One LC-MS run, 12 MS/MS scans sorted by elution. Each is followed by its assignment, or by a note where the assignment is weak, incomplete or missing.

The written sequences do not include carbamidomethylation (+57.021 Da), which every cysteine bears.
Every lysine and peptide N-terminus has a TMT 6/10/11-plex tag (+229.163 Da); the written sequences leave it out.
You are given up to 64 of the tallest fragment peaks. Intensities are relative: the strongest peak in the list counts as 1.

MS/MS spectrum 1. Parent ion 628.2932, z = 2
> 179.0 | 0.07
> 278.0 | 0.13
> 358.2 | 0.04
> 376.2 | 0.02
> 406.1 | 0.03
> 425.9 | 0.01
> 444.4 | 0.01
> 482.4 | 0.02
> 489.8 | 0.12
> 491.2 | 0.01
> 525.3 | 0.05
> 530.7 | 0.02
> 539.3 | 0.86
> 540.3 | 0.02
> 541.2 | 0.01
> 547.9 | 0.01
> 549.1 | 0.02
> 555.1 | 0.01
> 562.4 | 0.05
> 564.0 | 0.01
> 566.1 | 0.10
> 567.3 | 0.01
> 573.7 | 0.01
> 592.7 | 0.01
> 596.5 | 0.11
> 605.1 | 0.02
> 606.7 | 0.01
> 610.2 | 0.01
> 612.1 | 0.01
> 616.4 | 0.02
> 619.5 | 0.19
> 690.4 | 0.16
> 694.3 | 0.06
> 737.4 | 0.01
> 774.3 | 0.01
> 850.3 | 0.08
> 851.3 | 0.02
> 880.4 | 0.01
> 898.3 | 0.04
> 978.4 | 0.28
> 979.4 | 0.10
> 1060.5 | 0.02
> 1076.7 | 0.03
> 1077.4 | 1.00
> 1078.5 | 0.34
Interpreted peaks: 179.0 [y1 +C] | 278.0 [y2 +V] | 406.1 [y3 +Q] | 566.1 [y4 +C] | 694.3 [y5 +Q] | 898.3 [y7 +GF] | 358.2 [b1 +Q] | 562.4 [b3 +GF] | 690.4 [b4 +Q] | 850.3 [b5 +C] | 978.4 [b6 +Q] | 1077.4 [b7 +V] | 619.5 [parent-H2O^2] | 567.3 [y4 M+1] | 851.3 [b5 M+1] | 979.4 [b6 M+1] | 1078.5 [b7 M+1]
Best candidate: QGFQCQVC, probability 99%
Precursor error: +2.4 ppm | Share of listed intensity explained: 64% | Observed mass: 1254.572 Da

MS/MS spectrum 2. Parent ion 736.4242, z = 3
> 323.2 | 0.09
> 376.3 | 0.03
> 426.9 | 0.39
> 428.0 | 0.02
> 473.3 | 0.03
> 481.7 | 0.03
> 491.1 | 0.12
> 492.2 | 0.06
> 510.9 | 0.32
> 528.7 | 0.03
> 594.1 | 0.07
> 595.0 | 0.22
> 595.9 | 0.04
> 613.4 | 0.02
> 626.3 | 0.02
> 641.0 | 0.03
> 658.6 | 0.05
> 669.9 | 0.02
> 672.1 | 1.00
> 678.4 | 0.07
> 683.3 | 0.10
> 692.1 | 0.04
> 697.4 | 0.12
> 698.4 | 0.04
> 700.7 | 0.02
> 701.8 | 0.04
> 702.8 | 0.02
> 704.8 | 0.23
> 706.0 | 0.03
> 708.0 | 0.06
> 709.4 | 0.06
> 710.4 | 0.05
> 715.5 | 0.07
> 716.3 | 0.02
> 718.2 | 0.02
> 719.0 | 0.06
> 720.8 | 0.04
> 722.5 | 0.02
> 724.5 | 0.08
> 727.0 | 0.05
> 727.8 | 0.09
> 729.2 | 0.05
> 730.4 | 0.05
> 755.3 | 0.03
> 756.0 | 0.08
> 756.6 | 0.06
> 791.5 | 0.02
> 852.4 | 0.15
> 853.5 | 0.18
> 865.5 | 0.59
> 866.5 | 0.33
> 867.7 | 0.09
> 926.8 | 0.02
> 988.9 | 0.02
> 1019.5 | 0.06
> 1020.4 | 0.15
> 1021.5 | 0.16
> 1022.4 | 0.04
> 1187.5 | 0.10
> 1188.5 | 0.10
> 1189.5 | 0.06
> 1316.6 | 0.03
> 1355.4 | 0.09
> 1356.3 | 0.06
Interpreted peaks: 376.3 [y1 +K] | 755.3 [y5] | 852.4 [y6 +P] | 426.9 [y6^2] | 1020.4 [y8 +PA] | 595.0 [y10^2 +PA] | 672.1 [y12^2 +PG] | 756.0 [y14^2 +PA] | 791.5 [y15^2 +A] | 626.3 [b4] | 697.4 [b5 +A] | 865.5 [b7 +PA] | 1019.5 [b9 +PG] | 1187.5 [b11 +PA] | 1355.4 [b13 +PA] | 678.4 [b13^2] | 698.4 [b5 M+1] | 866.5 [b7 M+1] | 1356.3 [b13 M+1]
Best candidate: EAPVAPAPGPAPAPPPGQK, probability 99%
Precursor error: -0.4 ppm | Share of listed intensity explained: 55% | Organism: Mus musculus | Observed mass: 2206.251 Da

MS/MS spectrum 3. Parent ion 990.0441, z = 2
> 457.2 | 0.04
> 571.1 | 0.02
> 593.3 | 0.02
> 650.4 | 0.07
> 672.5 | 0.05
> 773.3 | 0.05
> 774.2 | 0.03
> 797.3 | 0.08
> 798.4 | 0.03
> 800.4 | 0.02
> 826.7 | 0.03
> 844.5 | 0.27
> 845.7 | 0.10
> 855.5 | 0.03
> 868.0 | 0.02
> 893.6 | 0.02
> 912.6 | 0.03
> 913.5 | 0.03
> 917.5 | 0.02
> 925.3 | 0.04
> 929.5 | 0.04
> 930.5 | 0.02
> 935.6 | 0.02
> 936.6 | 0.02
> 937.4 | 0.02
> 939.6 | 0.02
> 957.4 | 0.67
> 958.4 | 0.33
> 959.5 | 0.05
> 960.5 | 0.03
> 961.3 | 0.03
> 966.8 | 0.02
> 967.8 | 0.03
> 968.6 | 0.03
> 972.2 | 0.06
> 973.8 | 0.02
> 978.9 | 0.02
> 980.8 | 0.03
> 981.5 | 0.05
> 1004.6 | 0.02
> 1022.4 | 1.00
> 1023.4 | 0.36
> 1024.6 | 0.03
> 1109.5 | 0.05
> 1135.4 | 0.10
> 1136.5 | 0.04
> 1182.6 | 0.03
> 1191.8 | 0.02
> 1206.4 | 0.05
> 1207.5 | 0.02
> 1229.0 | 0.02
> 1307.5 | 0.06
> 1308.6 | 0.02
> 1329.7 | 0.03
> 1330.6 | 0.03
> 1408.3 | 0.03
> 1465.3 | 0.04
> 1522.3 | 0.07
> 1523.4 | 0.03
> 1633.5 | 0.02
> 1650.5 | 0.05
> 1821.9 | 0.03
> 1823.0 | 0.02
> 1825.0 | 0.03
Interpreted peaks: 593.3 [y3 +CGK] | 650.4 [y4 +G] | 797.3 [y5 +F] | 925.3 [y7 +GA] | 1022.4 [y8 +P] | 1135.4 [y9 +I] | 1307.5 [y11 +TA] | 457.2 [b2 +VQ] | 571.1 [b4 +GG] | 773.3 [b6 +TT] | 844.5 [b7 +A] | 957.4 [b8 +I] | 1182.6 [b11 +PGA] | 1329.7 [b12 +F] | 929.5 [a8] | 774.2 [b6 M+1] | 798.4 [y5 M+1] | 958.4 [b8 M+1] | 1023.4 [y8 M+1] | 1136.5 [y9 M+1] | 1308.6 [y11 M+1] | 1330.6 [b12 M+1]
Best candidate: VQGGTTAIPGAFGCGK, probability 99%
Precursor error: +1.2 ppm | Share of listed intensity explained: 71% | Observed mass: 1978.074 Da

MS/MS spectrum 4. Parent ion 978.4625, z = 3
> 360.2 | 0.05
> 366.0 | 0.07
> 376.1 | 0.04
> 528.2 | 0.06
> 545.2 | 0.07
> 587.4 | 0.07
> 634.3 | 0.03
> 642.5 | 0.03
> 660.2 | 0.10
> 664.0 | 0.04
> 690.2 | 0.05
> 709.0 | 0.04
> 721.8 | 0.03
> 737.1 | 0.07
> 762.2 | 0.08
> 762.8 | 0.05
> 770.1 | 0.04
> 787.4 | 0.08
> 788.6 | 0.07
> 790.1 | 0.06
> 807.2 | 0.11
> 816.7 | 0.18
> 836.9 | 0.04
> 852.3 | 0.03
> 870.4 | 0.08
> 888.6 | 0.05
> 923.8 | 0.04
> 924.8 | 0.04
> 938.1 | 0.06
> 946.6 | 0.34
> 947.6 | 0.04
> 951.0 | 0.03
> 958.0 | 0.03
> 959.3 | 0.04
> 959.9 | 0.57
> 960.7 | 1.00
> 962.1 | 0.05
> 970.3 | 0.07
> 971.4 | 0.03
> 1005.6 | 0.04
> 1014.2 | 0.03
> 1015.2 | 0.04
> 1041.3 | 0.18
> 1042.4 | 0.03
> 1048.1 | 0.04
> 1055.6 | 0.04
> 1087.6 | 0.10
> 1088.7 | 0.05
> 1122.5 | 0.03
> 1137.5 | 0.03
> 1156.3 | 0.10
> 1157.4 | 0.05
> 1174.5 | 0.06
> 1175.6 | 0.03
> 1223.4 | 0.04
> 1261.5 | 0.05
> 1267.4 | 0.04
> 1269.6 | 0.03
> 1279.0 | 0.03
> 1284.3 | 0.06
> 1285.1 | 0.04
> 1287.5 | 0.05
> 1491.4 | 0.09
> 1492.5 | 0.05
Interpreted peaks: 360.2 [y3 +GQR] | 545.2 [y5 +GQ] | 660.2 [y6 +D] | 807.2 [y7 +M[Oxidation]] | 970.3 [y8 +Y] | 1041.3 [y9 +A] | 1156.3 [y10 +D] | 721.8 [y13^2 +SAQ] | 836.9 [y15^2 +TE] | 923.8 [y17^2 +SS] | 587.4 [b3 +PFI] | 787.4 [b5 +SI] | 888.6 [b6 +T] | 1087.6 [b8 +AQ] | 1174.5 [b9 +S] | 946.6 [b16^2] | 1137.5 [b19^2 +AYM[Oxidation]] | 1287.5 [b22^2 +DGQ] | 528.2 [y5-NH3] | 870.4 [b6-H2O] | 816.7 [b14-H2O^2] | 971.4 [y8 M+1] | 1042.4 [y9 M+1] | 1088.7 [b8 M+1] | 1157.4 [y10 M+1] | 1175.6 [b9 M+1]
Best candidate: PFISITAQSSTESAQDAYM[Oxidation]DGQGQR, probability 99%
Precursor error: -1.9 ppm | Share of listed intensity explained: 39% | Observed mass: 2932.366 Da

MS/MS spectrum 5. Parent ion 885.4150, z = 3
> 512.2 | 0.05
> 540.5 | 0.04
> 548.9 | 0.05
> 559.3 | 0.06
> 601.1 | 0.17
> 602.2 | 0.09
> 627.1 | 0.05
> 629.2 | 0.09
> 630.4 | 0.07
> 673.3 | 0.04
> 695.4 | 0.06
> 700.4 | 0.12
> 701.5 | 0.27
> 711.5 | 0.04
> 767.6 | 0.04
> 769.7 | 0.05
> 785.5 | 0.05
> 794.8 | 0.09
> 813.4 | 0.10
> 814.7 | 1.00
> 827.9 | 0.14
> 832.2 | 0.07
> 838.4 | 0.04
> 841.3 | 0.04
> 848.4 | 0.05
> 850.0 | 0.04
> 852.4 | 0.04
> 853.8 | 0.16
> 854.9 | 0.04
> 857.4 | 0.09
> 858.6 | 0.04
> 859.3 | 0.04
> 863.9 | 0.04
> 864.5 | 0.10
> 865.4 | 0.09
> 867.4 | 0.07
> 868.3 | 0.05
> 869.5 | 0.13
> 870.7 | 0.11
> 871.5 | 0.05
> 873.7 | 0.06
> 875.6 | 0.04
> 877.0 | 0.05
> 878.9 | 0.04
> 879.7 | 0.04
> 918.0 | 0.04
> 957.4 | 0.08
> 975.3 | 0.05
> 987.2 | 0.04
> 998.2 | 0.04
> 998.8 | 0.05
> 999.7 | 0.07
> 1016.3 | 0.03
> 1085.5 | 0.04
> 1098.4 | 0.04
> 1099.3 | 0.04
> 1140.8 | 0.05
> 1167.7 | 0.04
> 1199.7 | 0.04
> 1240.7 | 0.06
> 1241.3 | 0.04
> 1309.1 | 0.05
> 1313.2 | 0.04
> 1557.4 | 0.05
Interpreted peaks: 512.2 [y4] | 869.5 [y7 +EID] | 785.5 [y13^2] | 850.0 [y14^2 +E] | 1085.5 [b7] | 1140.8 [b17^2] | 1240.7 [b19^2 +AE] | 852.4 [y7-NH3]
Best candidate: EEIPEEELN[Deamidated]EDVEEIDHAER, probability 50% or EEIPEEELNEDVEEIDHAER selected as M+1, probability 30%
Observed mass: 2653.223 Da

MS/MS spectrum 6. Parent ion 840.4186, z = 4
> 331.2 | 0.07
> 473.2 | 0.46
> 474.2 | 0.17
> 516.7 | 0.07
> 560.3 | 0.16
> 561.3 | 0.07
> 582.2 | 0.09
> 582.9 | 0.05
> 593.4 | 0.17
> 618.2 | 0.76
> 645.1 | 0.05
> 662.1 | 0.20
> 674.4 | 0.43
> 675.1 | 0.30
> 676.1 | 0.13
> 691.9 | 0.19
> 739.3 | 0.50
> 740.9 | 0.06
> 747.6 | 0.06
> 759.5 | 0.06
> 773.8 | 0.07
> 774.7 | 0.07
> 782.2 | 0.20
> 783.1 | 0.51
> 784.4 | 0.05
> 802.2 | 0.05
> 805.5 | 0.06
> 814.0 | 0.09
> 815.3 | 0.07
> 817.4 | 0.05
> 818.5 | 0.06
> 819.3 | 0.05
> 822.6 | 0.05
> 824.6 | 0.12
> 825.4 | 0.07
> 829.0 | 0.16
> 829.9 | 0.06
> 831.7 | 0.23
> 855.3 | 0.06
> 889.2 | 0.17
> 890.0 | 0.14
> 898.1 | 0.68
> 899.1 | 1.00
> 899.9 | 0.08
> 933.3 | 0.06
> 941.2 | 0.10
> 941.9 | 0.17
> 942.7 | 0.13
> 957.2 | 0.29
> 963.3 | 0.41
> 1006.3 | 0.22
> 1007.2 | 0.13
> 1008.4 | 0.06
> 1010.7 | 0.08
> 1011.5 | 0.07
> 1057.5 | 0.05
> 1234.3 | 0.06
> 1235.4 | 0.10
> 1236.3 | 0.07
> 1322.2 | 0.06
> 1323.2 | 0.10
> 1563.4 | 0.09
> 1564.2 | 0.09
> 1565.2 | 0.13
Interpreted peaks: 473.2 [y2 +PK] | 560.3 [y3 +S] | 898.1 [y15^2] | 941.9 [y16^2 +S] | 1006.3 [y17^2 +E] | 331.2 [b1 +T] | 582.2 [b8^2] | 674.4 [b10^2 +AI] | 889.2 [y15-H2O^2] | 739.3 [b5-NH3 or b11^2] | 474.2 [y2 M+1] | 561.3 [y3 M+1]
Best candidate: TPQSLEM[Oxidation]MAIESPPPSEPAAAECQSPK selected as M+1, probability 70% or TPQSLEMM[Oxidation]AIESPPPSEPAAAECQSPK selected as M+1, probability 20%
Organism: Mus musculus | Observed mass: 3357.645 Da (M+1 peak)

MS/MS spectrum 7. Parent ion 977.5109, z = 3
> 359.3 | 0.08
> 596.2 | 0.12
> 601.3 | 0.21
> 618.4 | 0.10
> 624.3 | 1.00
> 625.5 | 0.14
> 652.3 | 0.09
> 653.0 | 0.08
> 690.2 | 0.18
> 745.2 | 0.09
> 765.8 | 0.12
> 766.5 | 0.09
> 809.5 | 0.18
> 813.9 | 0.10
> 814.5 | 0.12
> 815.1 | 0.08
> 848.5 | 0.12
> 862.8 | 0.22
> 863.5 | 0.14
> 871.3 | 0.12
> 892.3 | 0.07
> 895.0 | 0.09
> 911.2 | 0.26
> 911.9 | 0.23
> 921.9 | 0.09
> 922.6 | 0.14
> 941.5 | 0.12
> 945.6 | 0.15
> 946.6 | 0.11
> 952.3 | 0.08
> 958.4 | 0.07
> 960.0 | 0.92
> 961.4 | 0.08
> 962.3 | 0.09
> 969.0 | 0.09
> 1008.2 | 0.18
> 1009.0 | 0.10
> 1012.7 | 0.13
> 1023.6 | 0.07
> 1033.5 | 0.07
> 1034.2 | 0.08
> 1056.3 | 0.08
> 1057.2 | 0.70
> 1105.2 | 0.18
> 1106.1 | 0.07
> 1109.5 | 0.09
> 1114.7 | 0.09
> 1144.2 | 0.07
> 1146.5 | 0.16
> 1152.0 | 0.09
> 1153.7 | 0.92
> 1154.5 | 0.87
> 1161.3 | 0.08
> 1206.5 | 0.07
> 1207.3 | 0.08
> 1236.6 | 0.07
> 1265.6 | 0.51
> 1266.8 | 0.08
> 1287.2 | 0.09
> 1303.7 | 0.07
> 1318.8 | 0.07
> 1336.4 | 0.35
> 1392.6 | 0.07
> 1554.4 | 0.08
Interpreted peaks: 596.2 [y5] | 765.8 [y14^2] | 813.9 [y15^2 +P] | 862.8 [y16^2 +P] | 911.2 [y17^2 +P] | 1008.2 [y19^2 +PP] | 1105.2 [y21^2 +PP] | 1153.7 [y22^2 +P] | 359.3 [b1 +E] | 624.3 [b4 +PPA] | 1012.7 [b8] | 1109.5 [b9 +P] | 1206.5 [b10 +P] | 1303.7 [b11 +P] | 895.0 [b16^2] | 625.5 [b4 M+1]
Best candidate: EPPAPPPPPPPPPPPPLPTYASCSSR selected as M+1, probability 90%
Share of listed intensity explained: 33% | Organism: Mus musculus | Observed mass: 2929.511 Da (M+1 peak)

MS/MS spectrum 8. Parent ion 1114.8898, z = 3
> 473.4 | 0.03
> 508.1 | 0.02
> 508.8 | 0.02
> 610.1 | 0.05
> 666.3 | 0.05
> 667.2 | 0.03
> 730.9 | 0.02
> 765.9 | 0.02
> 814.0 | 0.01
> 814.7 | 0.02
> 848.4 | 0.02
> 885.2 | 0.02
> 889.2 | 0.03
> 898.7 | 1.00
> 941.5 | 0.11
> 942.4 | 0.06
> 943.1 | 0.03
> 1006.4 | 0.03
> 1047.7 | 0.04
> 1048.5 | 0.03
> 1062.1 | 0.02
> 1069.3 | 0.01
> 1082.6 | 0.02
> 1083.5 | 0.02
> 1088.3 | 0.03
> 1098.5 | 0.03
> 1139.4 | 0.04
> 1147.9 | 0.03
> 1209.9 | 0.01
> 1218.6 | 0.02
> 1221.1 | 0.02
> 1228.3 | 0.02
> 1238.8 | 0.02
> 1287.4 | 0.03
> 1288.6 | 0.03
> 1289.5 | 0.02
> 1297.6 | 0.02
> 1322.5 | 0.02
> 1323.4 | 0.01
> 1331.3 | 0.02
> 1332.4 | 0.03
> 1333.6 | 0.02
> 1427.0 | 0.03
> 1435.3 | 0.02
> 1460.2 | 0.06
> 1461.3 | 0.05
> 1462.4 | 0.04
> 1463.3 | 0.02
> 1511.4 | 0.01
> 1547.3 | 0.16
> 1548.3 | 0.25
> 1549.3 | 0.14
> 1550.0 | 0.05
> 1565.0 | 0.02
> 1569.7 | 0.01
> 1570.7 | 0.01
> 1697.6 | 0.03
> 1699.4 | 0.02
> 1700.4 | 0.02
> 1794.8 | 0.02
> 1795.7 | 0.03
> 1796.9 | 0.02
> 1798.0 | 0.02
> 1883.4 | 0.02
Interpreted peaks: 473.4 [y2 +PK] | 1287.4 [y10] | 1697.6 [y14] | 1794.8 [y15 +P] | 941.5 [y16^2 +S] | 885.2 [b6] | 1218.6 [b9 +MMA] | 1547.3 [b12 +IES] | 1288.6 [y10 M+1]
Best candidate: TPQSLEMMAIESPPPSEPAAAECQSPK selected as M+1, probability 90%
Share of listed intensity explained: 15% | Organism: Mus musculus | Observed mass: 3341.648 Da (M+1 peak)

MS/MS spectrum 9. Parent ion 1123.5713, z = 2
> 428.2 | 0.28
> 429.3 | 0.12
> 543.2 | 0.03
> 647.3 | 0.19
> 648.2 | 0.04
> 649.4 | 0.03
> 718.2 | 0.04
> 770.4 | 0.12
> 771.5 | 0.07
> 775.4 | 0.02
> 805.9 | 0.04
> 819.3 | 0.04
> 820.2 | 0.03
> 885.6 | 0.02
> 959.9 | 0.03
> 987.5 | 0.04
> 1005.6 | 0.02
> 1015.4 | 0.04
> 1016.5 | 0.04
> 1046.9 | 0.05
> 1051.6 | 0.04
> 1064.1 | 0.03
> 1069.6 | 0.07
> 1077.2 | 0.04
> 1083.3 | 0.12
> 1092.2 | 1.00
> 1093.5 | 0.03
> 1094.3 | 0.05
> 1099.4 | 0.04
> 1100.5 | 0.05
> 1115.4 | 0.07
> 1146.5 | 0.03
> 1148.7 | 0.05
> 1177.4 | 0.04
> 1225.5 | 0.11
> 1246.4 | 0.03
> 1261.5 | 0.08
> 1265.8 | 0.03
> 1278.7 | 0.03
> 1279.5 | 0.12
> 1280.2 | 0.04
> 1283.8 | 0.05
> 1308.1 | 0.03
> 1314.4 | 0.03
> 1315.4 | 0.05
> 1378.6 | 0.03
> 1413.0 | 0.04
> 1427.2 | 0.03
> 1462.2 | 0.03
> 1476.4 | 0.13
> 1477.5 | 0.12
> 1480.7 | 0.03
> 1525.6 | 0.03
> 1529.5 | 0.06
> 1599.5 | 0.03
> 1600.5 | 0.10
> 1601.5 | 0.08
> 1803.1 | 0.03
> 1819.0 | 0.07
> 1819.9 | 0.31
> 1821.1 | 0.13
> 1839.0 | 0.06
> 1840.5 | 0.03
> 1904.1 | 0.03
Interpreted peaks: 428.2 [y4] | 543.2 [y5 +D] | 770.4 [y7 +NI] | 1099.4 [y10 +ITN[Deamidated]] | 647.3 [b4] | 718.2 [b5 +A] | 819.3 [b6 +T] | 1819.0 [b15] | 648.2 [b4 M+1] | 771.5 [y7 M+1] | 820.2 [b6 M+1]
Best candidate: ACADATLSQITN[Deamidated]NIDPVGR, probability 60% or ACADATLSQ[Deamidated]ITNNIDPVGR, probability 30%
Observed mass: 2245.128 Da

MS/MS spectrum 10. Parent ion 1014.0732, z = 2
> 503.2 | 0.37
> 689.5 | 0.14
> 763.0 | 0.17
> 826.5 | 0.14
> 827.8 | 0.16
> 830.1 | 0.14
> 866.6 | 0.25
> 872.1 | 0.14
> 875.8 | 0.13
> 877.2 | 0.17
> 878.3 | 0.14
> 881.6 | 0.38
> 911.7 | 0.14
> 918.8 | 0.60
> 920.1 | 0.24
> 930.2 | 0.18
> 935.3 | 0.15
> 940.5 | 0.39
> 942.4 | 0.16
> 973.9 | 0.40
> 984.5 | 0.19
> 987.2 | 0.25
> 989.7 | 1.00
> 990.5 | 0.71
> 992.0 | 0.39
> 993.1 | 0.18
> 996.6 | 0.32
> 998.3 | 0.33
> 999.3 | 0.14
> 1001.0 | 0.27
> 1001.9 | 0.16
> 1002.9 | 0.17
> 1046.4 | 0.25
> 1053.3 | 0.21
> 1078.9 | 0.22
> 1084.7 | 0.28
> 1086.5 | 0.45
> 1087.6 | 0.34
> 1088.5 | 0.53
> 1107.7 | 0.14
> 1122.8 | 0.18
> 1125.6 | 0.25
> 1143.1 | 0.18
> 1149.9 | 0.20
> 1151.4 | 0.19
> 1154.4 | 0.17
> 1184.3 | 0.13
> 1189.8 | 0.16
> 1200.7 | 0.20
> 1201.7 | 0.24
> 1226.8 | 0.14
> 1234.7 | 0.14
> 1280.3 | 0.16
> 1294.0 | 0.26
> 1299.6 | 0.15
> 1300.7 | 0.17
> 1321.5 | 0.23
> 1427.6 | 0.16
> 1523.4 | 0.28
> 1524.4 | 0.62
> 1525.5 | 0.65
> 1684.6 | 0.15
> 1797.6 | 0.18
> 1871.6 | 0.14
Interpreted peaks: 877.2 [y9] | 990.5 [y10 +I] | 1087.6 [y11 +P] | 1200.7 [y12 +L] | 503.2 [b2 +LC] | 826.5 [b5 +PPE]
Best candidate: LCPPELPIPGSGLPPPR selected as M+1, probability 40%
Observed mass: 2026.132 Da (M+1 peak)

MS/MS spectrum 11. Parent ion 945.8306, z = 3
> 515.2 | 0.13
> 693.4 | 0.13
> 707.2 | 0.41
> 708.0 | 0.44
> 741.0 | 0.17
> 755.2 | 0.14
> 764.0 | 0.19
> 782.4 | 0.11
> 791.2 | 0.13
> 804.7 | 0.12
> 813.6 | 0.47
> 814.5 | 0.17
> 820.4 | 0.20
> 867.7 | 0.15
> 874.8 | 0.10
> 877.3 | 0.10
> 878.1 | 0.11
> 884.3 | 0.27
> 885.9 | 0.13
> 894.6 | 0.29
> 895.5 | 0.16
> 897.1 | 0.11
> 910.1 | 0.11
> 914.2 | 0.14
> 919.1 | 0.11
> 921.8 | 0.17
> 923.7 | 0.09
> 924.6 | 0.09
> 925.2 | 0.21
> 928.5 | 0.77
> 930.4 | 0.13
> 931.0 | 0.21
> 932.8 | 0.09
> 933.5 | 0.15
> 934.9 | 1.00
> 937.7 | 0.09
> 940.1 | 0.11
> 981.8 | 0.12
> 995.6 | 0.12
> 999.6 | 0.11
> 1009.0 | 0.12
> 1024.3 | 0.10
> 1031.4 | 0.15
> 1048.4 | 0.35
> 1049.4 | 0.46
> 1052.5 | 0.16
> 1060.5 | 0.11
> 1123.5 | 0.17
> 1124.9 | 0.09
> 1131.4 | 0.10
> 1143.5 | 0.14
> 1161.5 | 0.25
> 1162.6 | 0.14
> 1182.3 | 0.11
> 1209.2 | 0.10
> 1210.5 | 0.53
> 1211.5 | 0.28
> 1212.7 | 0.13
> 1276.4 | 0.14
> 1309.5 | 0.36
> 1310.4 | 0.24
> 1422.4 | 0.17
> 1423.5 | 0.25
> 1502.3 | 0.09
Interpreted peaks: 820.4 [y8] | 1052.5 [y10 +TM] | 1123.5 [y11 +A] | 1210.5 [y12 +S] | 1309.5 [y13 +V] | 894.6 [y17^2] | 515.2 [b3 +LAT] | 933.5 [b7] | 1048.4 [b8 +D] | 1161.5 [b9 +L] | 707.2 [b11^2 +N[Deamidated]H] | 764.0 [b12^2 +L] | 813.6 [b13^2 +V] | 1143.5 [b9-H2O] | 999.6 [b17-H2O^2] | 940.1 [parent-H2O^3] | 1162.6 [b9 M+1] | 1310.4 [y13 M+1]
Best candidate: LATPTYGDLN[Deamidated]HLVSATMSGVTTSLR, probability 85%
Precursor error: +0.4 ppm | Share of listed intensity explained: 34% | Observed mass: 2834.470 Da

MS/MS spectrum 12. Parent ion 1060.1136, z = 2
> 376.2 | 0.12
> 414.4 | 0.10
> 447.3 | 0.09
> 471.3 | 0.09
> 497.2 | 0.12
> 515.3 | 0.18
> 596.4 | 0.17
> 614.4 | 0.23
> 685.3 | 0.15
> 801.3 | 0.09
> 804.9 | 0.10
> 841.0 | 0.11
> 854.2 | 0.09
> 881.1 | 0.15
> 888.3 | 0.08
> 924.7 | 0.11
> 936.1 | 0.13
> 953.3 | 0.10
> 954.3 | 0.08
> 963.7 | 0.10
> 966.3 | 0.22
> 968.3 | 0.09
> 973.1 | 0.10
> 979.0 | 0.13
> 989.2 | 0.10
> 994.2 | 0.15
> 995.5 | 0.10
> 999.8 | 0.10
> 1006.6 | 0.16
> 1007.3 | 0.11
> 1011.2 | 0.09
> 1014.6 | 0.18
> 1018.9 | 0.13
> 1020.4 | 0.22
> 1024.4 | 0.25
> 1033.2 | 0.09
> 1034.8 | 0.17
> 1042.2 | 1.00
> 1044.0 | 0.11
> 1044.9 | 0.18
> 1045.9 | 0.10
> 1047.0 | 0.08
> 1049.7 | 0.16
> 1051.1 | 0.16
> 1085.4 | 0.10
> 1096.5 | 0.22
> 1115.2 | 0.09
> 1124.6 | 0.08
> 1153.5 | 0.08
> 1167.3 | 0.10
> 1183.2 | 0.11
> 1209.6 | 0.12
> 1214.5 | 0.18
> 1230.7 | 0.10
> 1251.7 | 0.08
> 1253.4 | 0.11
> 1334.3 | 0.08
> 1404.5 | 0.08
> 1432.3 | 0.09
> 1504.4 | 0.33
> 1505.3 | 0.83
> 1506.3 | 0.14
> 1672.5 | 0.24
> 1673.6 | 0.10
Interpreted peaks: 376.2 [y1 +K] | 447.3 [y2 +A] | 1504.4 [y11] | 515.3 [b3 +ALT] | 614.4 [b4 +V] | 953.3 [b7 +PEL] | 497.2 [b3-H2O]
Best candidate: ALTVPELTQQVFDAK selected as M+1, probability 85% or ALTVPELTQ[Deamidated]QVFDAK, probability 5%
Share of listed intensity explained: 12% | Organism: Homo sapiens | Observed mass: 2118.213 Da (M+1 peak)

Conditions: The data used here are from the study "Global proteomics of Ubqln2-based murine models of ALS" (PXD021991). The study's record names Homo sapiens and Mus musculus. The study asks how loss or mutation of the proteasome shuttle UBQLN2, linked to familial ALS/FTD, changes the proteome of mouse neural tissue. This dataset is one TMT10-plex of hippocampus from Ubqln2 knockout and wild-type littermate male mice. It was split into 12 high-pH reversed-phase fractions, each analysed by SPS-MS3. Enzymatic digestion was performed using trypsin. Which fragmentation method? CID. Expect fragment mass errors of up to 0.5 m/z.